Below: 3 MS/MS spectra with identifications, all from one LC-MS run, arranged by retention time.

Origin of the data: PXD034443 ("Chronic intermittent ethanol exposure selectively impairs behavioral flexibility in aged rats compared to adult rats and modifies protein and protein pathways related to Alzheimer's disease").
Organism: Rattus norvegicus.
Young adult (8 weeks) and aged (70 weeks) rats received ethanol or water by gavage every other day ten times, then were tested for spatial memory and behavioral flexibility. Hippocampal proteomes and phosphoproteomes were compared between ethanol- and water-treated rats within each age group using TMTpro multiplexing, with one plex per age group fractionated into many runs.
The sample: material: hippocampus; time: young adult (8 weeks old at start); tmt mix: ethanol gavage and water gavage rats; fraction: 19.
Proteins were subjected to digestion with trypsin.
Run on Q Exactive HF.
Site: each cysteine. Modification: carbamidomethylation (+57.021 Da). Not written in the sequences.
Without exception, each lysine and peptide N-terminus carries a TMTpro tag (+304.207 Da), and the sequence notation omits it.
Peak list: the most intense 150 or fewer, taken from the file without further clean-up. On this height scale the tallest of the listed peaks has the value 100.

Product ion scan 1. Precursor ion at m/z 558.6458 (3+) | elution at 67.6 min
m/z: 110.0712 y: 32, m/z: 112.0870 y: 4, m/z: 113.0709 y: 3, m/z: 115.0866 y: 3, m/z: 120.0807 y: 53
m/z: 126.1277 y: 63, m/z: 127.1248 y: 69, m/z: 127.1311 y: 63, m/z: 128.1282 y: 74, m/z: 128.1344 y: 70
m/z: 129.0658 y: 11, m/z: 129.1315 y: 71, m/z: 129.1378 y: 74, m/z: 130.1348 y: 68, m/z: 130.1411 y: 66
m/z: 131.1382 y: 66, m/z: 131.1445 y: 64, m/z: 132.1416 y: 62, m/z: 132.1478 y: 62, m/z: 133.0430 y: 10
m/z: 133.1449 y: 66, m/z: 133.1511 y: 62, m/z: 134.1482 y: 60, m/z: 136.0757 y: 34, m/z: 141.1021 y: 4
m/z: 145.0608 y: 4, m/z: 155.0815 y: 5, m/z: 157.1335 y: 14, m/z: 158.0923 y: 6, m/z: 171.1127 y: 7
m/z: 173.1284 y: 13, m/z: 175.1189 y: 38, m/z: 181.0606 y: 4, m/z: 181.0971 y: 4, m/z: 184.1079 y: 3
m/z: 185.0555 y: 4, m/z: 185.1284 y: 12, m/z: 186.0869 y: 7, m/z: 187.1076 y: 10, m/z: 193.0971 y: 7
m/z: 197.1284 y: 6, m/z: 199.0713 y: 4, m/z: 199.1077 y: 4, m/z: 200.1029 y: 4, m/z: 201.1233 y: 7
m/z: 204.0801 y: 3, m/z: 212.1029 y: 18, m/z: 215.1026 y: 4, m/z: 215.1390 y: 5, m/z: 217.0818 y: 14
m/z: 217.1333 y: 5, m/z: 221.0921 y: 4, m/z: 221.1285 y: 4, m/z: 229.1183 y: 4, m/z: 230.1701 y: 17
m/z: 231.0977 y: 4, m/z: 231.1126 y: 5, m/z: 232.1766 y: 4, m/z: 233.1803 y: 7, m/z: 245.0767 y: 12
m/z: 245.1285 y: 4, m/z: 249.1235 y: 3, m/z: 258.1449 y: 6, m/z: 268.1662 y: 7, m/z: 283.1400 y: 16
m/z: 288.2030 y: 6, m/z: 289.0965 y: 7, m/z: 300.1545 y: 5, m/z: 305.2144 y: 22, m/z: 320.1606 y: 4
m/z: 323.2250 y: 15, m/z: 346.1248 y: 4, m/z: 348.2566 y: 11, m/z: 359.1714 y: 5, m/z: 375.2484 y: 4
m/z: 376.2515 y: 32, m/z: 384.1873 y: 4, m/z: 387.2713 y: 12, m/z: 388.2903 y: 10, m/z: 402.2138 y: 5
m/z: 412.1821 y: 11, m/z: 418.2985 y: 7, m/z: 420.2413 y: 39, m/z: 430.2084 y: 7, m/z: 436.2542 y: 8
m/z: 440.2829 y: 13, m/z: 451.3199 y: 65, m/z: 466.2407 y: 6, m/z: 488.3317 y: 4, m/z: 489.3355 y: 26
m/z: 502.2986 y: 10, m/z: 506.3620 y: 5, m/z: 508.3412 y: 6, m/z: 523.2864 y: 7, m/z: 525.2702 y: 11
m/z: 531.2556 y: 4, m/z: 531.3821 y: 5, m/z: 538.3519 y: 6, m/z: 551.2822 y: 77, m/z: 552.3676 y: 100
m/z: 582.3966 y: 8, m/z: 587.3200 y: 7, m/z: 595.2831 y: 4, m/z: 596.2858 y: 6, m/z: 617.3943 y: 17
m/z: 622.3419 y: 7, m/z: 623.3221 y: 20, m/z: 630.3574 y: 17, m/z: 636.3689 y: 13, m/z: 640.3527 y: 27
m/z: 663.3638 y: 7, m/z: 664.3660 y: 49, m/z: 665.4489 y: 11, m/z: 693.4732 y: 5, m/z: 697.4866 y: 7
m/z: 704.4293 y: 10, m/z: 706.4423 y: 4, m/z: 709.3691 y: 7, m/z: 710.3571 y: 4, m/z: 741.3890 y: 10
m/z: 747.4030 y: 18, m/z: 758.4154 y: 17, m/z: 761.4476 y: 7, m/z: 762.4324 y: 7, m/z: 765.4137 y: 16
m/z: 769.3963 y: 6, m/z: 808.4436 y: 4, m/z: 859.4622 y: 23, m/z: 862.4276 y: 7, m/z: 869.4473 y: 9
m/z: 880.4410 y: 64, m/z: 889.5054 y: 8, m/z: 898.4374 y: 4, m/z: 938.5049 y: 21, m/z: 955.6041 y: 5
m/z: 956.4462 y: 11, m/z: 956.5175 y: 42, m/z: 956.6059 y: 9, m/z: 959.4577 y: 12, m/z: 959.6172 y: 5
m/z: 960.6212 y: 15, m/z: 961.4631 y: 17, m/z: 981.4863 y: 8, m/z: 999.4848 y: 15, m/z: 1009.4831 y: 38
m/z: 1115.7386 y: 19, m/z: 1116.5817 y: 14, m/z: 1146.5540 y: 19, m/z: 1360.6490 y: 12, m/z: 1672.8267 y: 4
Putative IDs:
  DMLTDEITK, probability 0.99
PTMs: only the fixed ones; Calculated monoisotopic mass: 1672.9203 Da; Precursor error: -2.8 ppm; Bond coverage: 8 of 8; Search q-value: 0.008
Annotated peaks: 126.13 reporter ion | 127.12 reporter ion | 127.13 reporter ion | 128.13 reporter ion | 128.13 reporter ion | 129.13 reporter ion | 129.14 reporter ion | 130.13 reporter ion | 130.14 reporter ion | 131.14 reporter ion | 131.14 reporter ion | 132.14 reporter ion | 132.15 reporter ion | 133.14 reporter ion | 133.15 reporter ion | 134.15 reporter ion | 305.21 intact tag | 346.12 internal TDE | 420.24 b1 | 451.32 y1 | 523.29 a2 | 551.28 b2 | 552.37 y2 | 636.37 a3 | 664.37 b3 | 665.45 y3 | 747.40 b4-H2O | 765.41 b4 | 862.43 b5-H2O | 880.44 b5 | 981.49 a6 | 1009.48 b6
Further peaks fit a co-eluting peptide: ALQSGQCAGAALDVFTEEPPRDR (5+, m/z 559.28): 175.12 y1 | 489.34 b2 | 617.39 b3 | 640.35 y5 | 704.43 b4 | 761.45 b5 | 769.40 y6 | 889.51 b6 | 898.44 y7 | 999.48 y8 | 1146.55 y9 | 1360.65 y11 | 1672.83 y15

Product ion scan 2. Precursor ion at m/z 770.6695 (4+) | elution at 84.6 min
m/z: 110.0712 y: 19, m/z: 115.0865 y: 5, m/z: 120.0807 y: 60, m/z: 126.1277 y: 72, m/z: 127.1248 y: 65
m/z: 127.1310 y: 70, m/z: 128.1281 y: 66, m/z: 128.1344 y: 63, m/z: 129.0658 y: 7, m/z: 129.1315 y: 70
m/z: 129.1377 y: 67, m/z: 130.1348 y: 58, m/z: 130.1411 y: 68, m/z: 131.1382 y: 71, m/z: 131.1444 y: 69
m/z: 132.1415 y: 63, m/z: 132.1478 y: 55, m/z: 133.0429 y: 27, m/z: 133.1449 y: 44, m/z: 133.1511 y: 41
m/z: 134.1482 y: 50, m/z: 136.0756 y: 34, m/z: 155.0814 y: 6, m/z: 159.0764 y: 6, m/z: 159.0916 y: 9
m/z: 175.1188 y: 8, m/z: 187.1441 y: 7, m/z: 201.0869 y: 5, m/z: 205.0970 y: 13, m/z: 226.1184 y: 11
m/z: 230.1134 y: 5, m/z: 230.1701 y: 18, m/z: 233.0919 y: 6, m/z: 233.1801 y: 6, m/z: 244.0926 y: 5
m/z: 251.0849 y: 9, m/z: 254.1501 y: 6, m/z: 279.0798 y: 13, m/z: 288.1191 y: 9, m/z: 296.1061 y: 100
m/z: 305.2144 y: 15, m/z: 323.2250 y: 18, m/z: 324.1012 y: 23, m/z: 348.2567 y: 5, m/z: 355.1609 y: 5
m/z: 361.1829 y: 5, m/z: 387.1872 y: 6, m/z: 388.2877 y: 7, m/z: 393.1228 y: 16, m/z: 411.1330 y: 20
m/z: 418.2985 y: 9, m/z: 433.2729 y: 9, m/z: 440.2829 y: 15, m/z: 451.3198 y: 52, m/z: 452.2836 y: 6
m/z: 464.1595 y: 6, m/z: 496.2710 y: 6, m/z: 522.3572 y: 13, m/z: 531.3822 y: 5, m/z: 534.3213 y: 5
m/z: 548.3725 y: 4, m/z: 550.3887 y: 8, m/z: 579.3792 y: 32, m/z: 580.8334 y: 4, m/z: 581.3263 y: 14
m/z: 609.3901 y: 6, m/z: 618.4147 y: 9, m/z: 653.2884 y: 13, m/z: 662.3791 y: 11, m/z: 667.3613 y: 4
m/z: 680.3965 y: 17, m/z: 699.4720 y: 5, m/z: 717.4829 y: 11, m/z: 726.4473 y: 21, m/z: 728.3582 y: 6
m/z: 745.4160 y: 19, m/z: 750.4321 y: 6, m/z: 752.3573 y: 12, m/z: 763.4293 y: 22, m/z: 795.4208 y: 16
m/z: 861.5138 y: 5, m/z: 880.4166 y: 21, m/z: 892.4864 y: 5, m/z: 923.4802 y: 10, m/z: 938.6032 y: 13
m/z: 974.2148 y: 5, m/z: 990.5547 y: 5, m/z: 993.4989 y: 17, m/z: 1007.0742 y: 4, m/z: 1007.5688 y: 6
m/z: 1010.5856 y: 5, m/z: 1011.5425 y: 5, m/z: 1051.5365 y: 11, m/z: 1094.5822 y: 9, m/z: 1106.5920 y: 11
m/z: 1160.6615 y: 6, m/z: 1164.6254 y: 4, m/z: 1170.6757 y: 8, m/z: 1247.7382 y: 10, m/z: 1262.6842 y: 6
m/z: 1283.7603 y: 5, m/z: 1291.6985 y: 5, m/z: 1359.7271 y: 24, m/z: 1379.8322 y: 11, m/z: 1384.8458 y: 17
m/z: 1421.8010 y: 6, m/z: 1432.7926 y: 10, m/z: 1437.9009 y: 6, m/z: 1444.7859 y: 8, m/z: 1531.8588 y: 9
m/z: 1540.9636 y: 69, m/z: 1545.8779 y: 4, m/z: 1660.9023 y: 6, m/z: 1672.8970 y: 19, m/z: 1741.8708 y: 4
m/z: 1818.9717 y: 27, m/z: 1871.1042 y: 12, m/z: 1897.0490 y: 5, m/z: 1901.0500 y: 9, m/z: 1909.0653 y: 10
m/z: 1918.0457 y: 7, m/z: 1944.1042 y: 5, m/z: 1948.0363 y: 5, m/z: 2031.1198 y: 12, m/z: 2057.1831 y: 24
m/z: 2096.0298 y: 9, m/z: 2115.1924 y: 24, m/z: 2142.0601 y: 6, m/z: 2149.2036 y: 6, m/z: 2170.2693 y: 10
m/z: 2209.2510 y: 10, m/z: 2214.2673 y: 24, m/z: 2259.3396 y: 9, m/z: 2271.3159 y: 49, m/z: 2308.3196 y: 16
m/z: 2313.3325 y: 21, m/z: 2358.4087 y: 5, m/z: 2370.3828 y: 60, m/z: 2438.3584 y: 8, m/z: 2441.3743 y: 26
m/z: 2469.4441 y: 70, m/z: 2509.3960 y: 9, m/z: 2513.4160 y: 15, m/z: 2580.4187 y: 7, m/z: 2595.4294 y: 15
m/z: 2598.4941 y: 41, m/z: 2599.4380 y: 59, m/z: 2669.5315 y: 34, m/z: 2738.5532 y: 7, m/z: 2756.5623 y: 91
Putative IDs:
  CYSAEVVTLWYRPPDVLFGAK, probability 0.90
PTMs: only the fixed ones; Calculated monoisotopic mass: 3078.6498 Da; Precursor error: -0.3 ppm; Bond coverage: 6 of 20; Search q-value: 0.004
Annotated peaks: 120.08 imm. F | 126.13 reporter ion | 127.12 reporter ion | 127.13 reporter ion | 128.13 reporter ion | 128.13 reporter ion | 129.13 reporter ion | 129.14 reporter ion | 130.13 reporter ion | 130.14 reporter ion | 131.14 reporter ion | 131.14 reporter ion | 132.14 reporter ion | 132.15 reporter ion | 133.04 imm. C(cam) | 133.14 reporter ion | 133.15 reporter ion | 134.15 reporter ion | 136.08 imm. Y | 159.09 imm. W | 305.21 intact tag | 451.32 y1 | 522.36 y2 | 579.38 y3 | 726.45 y4 | 938.60 y6 | 1247.74 y9 | 2142.06 b15

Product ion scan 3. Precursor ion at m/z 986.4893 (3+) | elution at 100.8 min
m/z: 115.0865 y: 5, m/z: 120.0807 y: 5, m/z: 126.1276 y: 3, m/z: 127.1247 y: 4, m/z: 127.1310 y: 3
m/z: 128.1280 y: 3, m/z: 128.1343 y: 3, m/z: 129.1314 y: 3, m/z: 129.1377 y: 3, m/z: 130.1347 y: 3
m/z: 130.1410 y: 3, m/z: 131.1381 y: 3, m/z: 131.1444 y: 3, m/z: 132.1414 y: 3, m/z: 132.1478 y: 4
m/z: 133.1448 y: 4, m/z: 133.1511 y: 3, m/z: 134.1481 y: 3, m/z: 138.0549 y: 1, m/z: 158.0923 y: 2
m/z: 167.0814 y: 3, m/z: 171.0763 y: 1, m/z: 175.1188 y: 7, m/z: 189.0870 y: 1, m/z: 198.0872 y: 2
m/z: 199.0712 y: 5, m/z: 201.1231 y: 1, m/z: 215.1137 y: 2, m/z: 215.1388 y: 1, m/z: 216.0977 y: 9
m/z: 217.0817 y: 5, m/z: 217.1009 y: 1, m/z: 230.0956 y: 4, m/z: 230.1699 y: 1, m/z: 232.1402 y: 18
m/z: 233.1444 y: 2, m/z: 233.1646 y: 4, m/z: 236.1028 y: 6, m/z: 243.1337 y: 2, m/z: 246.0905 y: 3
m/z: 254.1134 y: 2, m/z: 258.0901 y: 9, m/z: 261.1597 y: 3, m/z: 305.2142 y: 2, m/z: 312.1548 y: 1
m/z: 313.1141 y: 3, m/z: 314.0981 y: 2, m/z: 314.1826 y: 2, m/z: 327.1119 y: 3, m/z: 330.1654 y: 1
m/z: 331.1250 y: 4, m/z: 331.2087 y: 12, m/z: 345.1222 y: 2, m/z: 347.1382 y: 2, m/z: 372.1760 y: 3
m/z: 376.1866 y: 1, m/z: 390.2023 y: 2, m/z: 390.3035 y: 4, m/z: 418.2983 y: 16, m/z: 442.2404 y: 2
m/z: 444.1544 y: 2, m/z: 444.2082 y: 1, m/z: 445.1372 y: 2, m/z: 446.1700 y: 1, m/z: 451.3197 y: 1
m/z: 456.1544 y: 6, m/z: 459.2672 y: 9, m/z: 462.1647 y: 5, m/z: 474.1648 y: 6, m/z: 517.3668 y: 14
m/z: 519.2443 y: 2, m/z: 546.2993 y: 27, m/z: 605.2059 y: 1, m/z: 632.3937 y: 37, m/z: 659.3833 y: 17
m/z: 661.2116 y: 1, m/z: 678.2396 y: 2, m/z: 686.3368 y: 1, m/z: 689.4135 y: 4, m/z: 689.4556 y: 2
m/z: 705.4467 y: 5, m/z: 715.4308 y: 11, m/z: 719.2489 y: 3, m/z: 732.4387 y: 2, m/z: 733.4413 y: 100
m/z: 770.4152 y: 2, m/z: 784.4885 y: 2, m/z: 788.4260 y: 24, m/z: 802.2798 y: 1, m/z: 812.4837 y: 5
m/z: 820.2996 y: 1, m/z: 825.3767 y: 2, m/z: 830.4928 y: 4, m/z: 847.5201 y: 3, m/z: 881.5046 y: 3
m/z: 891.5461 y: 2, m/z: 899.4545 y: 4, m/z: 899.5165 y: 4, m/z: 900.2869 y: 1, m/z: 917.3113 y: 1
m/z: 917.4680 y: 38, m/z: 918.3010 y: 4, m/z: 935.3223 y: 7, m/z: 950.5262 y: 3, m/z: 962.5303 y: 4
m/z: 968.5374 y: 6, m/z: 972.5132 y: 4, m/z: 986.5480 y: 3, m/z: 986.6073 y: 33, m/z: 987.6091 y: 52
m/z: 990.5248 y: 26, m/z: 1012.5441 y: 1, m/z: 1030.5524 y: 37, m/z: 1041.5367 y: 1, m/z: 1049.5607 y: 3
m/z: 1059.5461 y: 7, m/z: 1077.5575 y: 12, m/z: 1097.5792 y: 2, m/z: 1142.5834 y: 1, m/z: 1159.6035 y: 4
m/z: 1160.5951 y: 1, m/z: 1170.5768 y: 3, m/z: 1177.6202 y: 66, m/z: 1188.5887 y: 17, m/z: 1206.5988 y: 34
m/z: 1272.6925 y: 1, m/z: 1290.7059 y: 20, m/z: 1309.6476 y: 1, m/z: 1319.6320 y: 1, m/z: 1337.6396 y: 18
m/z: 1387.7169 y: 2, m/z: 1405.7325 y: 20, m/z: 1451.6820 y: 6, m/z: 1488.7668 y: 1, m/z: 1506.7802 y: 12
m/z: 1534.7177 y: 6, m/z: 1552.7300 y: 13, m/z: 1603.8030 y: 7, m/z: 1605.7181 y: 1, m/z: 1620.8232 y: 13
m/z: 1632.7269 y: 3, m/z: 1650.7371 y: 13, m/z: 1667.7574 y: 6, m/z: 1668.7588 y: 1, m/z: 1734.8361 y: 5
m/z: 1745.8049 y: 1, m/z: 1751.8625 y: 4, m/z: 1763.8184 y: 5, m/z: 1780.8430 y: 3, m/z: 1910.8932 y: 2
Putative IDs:
  IVDTPCSEMNTDIFLEEISQVGR, probability 0.99
PTMs: only the fixed ones; Calculated monoisotopic mass: 2956.4483 Da; Precursor error: -0.7 ppm; Bond coverage: 22 of 22; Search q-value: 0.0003
Annotated peaks: 120.08 imm. F | 126.13 reporter ion | 127.12 reporter ion | 127.13 reporter ion | 128.13 reporter ion | 128.13 reporter ion | 129.13 reporter ion | 129.14 reporter ion | 130.13 reporter ion | 130.14 reporter ion | 131.14 reporter ion | 131.14 reporter ion | 132.14 reporter ion | 132.15 reporter ion | 133.14 reporter ion | 133.15 reporter ion | 134.15 reporter ion | 158.09 y1-NH3 | 175.12 y1 | 189.09 internal DT-CO | 198.09 internal NT-H2O | 199.07 internal DT-H2O | 201.12 internal IS | 215.11 y2-NH3 | 215.14 internal LE-CO | 216.10 internal NT | 217.08 internal DT | 217.10 internal NT iso1 | 230.10 internal PC-CO | 232.14 y2 | 233.14 y2 iso1 | 233.16 internal IF-CO | 243.13 internal LE | 246.09 internal MN | 258.09 internal PC | 261.16 internal IF | 305.21 intact tag | 312.15 internal TDI-H2O | 313.11 internal NTD-H2O | 314.18 y3-NH3 | 327.11 internal PCS-H2O | 330.17 internal TDI | 331.13 internal NTD | 331.21 y3 | 345.12 internal PCS | 347.14 internal MNT | 372.18 internal LEE | 376.19 internal DIF | 390.20 internal FLE | 390.30 a1 | 418.30 b1 | 442.24 y4-NH3 | 444.21 internal NTDI | 446.17 internal TPCS | 459.27 y4 | 462.16 internal SEMN | 474.16 internal DTPC | 517.37 b2 | 519.24 internal FLEE | 546.30 y5 | 605.21 internal PCSEM | 632.39 b3 | 659.38 y6 | 705.45 a4 | 715.43 b4-H2O | 719.25 internal PCSEMN | 733.44 b4 | 770.42 y7-H2O | 788.43 y7 | 812.48 b5-H2O | 830.49 b5 | 899.45 y8-H2O | 917.47 y8 | 962.53 a6 | 972.51 b6-H2O | 990.52 b6 | 1012.54 y9-H2O | 1030.55 y9 | 1049.56 a7 | 1059.55 b7-H2O | 1077.56 b7 | 1159.60 y10-H2O | 1177.62 y10 | 1188.59 b8-H2O | 1206.60 b8 | 1272.69 y11-H2O | 1290.71 y11 | 1309.65 a9 | 1319.63 b9-H2O | 1337.64 b9 | 1387.72 y12-H2O | 1405.73 y12 | 1451.68 b10 | 1488.77 y13-H2O | 1506.78 y13 | 1534.72 b11-H2O | 1552.73 b11 | 1603.80 y14-NH3 | 1620.82 y14 | 1650.74 b12-NH3 | 1667.76 b12 | 1668.76 b12 iso1 | 1734.84 y15-NH3 | 1751.86 y15 | 1763.82 b13-NH3 | 1780.84 b13 | 1910.89 b14-NH3